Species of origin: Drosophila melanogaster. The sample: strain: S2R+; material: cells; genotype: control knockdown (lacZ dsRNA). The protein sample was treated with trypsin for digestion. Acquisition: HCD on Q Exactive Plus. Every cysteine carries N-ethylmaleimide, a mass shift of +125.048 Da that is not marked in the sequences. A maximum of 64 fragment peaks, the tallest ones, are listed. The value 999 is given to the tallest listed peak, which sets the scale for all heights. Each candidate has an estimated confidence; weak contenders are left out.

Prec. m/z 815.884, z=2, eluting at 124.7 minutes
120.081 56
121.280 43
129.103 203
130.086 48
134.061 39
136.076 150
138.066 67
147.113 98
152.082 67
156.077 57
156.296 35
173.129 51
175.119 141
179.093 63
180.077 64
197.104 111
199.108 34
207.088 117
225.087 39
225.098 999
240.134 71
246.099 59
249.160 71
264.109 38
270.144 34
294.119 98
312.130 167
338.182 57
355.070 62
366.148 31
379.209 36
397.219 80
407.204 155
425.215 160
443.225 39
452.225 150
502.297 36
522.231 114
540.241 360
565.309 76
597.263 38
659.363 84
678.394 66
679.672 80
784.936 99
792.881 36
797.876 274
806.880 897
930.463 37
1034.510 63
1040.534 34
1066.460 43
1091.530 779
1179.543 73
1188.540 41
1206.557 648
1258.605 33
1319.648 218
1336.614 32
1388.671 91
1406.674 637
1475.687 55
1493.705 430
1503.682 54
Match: HSSLN(deam)GCQIINYR
Est. probability: 0.99
Mods: deamidation on N5 | Chemical formula: C69H107N21O23S | Backbone bonds with an ion: 11 of 12 | Species: Drosophila melanogaster
Explained peaks: 175.119 y1, 338.182 y2, 452.225 y3, 565.309 y4, 678.394 y5, 1034.510 y7, 1091.530 y8, 1206.557 y9, 1319.648 y10, 1406.674 y11, 1493.705 y12, 225.098 b2, 312.130 b3, 425.215 b4, 540.241 b5, 597.263 b6, 1066.460 b9, 1179.543 b10, 1388.671 y11-H2O, 1475.687 y12-H2O, 207.088 b2-H2O, 294.119 b3-H2O, 407.204 b4-H2O, 522.231 b5-H2O, 197.104 a2, 397.219 a4, 806.880 prec-H2O^2, 136.076 imm. Y